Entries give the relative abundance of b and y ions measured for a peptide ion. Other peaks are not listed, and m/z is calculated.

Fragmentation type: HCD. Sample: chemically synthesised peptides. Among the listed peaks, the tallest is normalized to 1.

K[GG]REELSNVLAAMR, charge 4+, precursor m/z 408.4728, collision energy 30
1) 175.119=0.12 "y1"
2) 281.163=0.01 "y5++"
3) 306.159=0.06 "y2"
4) 329.169=0.03 "b4++"
5) 377.197=0.23 "y3"
6) 385.711=0.07 "b5++"
7) 429.227=0.07 "b6++"
8) 448.234=1.00 "y4"
9) 486.249=0.18 "b7++"
10) 535.783=0.07 "b8++"
11) 561.318=0.28 "y5"
12) 657.331=0.07 "b4"
13) 660.386=0.01 "y6"
14) 770.416=0.08 "b5"
15) 857.448=0.10 "b6"
16) 971.490=0.25 "b7"
17) 1070.559=0.01 "b8"

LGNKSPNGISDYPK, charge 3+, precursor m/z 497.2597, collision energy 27
1) 147.113=0.04 "y1"
2) 171.113=0.16 "b2"
3) 244.166=0.27 "y2"
4) 285.156=0.01 "b3"
5) 299.171=0.02 "b6++"
6) 305.148=0.05 "y5++"
7) 356.193=0.04 "b7++"
8) 361.690=0.04 "y6++"
9) 384.704=0.06 "b8++"
10) 407.229=0.19 "y3"
11) 413.251=0.05 "b4"
12) 495.748=0.05 "y9++"
13) 500.283=0.11 "b5"
14) 522.256=0.09 "y4"
15) 539.264=0.03 "y10++"
16) 542.275=0.01 "b11++"
17) 597.336=0.02 "b6"
18) 603.312=0.10 "y11++"
19) 609.288=1.00 "y5"
20) 660.333=0.22 "y12++"
21) 672.333=0.02 "b13++"
22) 688.844=0.81 "y13++"
23) 711.378=0.04 "b7"
24) 722.372=0.08 "y6"
25) 768.400=0.28 "b8"
26) 779.393=0.20 "y7"
27) 893.436=0.04 "y8"
28) 990.489=0.22 "y9"
29) 1077.521=0.13 "y10"

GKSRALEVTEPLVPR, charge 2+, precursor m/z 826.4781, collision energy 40
1) 175.119=0.39 "y1"
2) 186.124=0.18 "b2"
3) 272.172=0.75 "y2"
4) 273.156=0.02 "b3"
5) 371.240=0.09 "y3"
6) 371.714=0.04 "b7++"
7) 421.248=0.05 "b8++"
8) 429.257=0.21 "b4"
9) 471.772=0.05 "b9++"
10) 484.324=0.04 "y4"
11) 500.294=0.04 "b5"
12) 520.293=0.02 "y9++"
13) 536.293=0.14 "b10++"
14) 581.377=1.00 "y5"
15) 584.820=0.07 "b11++"
16) 613.378=0.05 "b6"
17) 641.362=0.04 "b12++"
18) 690.404=0.02 "y12++"
19) 710.420=0.07 "y6"
20) 733.920=0.04 "y13++"
21) 742.421=0.25 "b7"
22) 811.467=0.21 "y7"
23) 841.489=0.14 "b8"
24) 910.536=0.29 "y8"
25) 942.537=0.05 "b9"
26) 1039.578=0.21 "y9"
27) 1071.579=0.54 "b10"
28) 1152.662=0.20 "y10"
29) 1223.699=0.25 "y11"
30) 1281.716=0.12 "b12"
31) 1380.785=0.07 "b13"

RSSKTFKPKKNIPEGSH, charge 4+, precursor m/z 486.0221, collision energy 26
1) 156.077=0.12 "y1"
2) 263.616=0.25 "y5++"
3) 418.243=0.19 "b7++"
4) 434.926=0.06 "b11+++"
5) 472.621=1.00 "b12+++"
6) 526.226=0.50 "y5"
7) 553.801=0.12 "y10++"
8) 596.004=0.19 "b16+++"
9) 708.428=0.12 "b12++"

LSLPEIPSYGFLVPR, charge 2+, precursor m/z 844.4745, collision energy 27
1) 201.123=0.03 "b2"
2) 272.172=0.08 "y2"
3) 371.240=0.02 "y3"
4) 518.285=0.04 "y9++"
5) 540.303=0.07 "b5"
6) 574.827=0.05 "y10++"
7) 653.387=0.06 "b6"
8) 687.874=0.47 "y12++"
9) 744.417=0.09 "y13++"
10) 851.477=0.02 "y7"
11) 938.509=0.02 "y8"
12) 1035.562=1.00 "y9"
13) 1148.646=0.07 "y10"
14) 1277.689=0.03 "y11"
15) 1374.742=0.18 "y12"

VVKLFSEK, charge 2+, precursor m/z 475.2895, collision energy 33
1) 147.113=0.53 "y1"
2) 199.144=0.18 "b2"
3) 276.155=0.04 "y2"
4) 363.187=0.22 "y3"
5) 376.221=0.29 "y6++"
6) 425.755=0.16 "y7++"
7) 510.256=0.35 "y4"
8) 623.340=0.54 "y5"
9) 751.435=1.00 "y6"
10) 850.503=0.20 "y7"

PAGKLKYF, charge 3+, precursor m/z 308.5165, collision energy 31
1) 166.086=1.00 "y1"
2) 169.097=0.55 "b2"
3) 177.610=0.05 "b4++"
4) 226.119=0.34 "b3"
5) 234.152=0.01 "b5++"
6) 298.200=0.13 "b6++"
7) 329.150=0.33 "y2"
8) 349.715=0.06 "y5++"
9) 354.214=0.18 "b4"
10) 378.226=0.19 "y6++"
11) 379.732=0.03 "b7++"
12) 413.745=0.10 "y7++"
13) 457.245=0.27 "y3"
14) 467.298=0.10 "b5"
15) 570.329=0.12 "y4"
16) 595.393=0.01 "b6"
17) 698.424=0.03 "y5"
18) 755.445=0.03 "y6"

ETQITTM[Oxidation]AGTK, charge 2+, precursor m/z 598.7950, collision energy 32
1) 147.113=0.03 "y1"
2) 231.098=0.07 "b2"
3) 305.182=0.12 "y3"
4) 359.156=0.13 "b3"
5) 363.179=0.03 "y7++"
6) 376.219=0.11 "y4"
7) 523.254=0.10 "y5"
8) 624.302=0.34 "y6"
9) 725.350=1.00 "y7"
10) 838.434=0.44 "y8"
11) 966.492=0.12 "y9"

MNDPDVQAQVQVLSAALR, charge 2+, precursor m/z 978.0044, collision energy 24
1) 175.119=0.09 "y1"
2) 288.203=0.10 "y2"
3) 359.240=0.12 "y3"
4) 361.118=0.07 "b3"
5) 430.277=0.14 "y4"
6) 517.309=0.24 "y5"
7) 573.197=0.07 "b5"
8) 630.393=0.23 "y6"
9) 672.266=0.35 "b6"
10) 729.462=0.19 "y7"
11) 797.949=1.00 "y15++"
12) 800.324=0.27 "b7"
13) 855.463=0.27 "y16++"
14) 857.520=0.43 "y8"
15) 871.361=0.14 "b8"
16) 956.589=0.21 "y9"
17) 1084.647=0.34 "y10"
18) 1098.488=0.10 "b10"
19) 1155.684=0.48 "y11"
20) 1283.743=0.64 "y12"
21) 1438.699=0.09 "b13"
22) 1594.891=0.07 "y15"

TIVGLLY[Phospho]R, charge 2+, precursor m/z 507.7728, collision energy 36
1) 175.119=0.16 "y1"
2) 215.139=0.42 "b2"
3) 314.207=0.01 "b3"
4) 322.662=0.01 "y4++"
5) 371.229=0.01 "b4"
6) 418.149=0.09 "y2"
7) 531.233=0.19 "y3"
8) 644.317=0.14 "y4"
9) 701.338=0.79 "y5"
10) 800.407=1.00 "y6"

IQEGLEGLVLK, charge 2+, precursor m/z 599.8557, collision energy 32
1) 147.113=0.13 "y1"
2) 242.150=0.47 "b2"
3) 260.197=0.18 "y2"
4) 359.265=0.16 "y3"
5) 371.193=0.07 "b3"
6) 428.214=0.04 "b4"
7) 472.349=0.03 "y4"
8) 529.371=0.26 "y5"
9) 543.314=0.03 "y10++"
10) 658.413=0.29 "y6"
11) 727.362=0.03 "b7"
12) 771.497=0.08 "y7"
13) 828.519=0.46 "y8"
14) 957.562=1.00 "y9"
15) 1085.620=0.09 "y10"

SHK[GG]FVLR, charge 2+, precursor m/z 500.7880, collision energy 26
1) 175.119=0.15 "y1"
2) 225.098=0.61 "b2"
3) 288.203=0.09 "y2"
4) 387.271=0.05 "y3"
5) 457.272=0.44 "y6++"
6) 467.236=0.23 "b3"
7) 534.340=0.39 "y4"
8) 614.305=0.03 "b4"
9) 713.373=0.04 "b5"
10) 776.478=1.00 "y5"
11) 826.457=0.10 "b6"

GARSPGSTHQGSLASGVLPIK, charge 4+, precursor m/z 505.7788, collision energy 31
1) 147.113=0.17 "y1"
2) 235.670=0.02 "y4++"
3) 260.197=0.08 "y2"
4) 357.250=0.85 "y3"
5) 372.199=0.02 "b4"
6) 375.179=0.07 "b12+++"
7) 412.874=0.02 "b13+++"
8) 426.210=0.08 "b9++"
9) 470.334=0.44 "y4"
10) 490.239=0.25 "b10++"
11) 518.750=0.35 "b11++"
12) 562.266=1.00 "b12++"
13) 569.402=0.14 "y5"
14) 618.808=0.61 "b13++"
15) 626.424=0.43 "y6"
16) 654.326=0.45 "b14++"
17) 697.842=0.07 "b15++"
18) 713.456=0.56 "y7"
19) 714.353=0.07 "b8"
20) 726.353=0.17 "b16++"
21) 775.887=0.07 "b17++"
22) 784.493=0.12 "y8"
23) 851.412=0.17 "b9"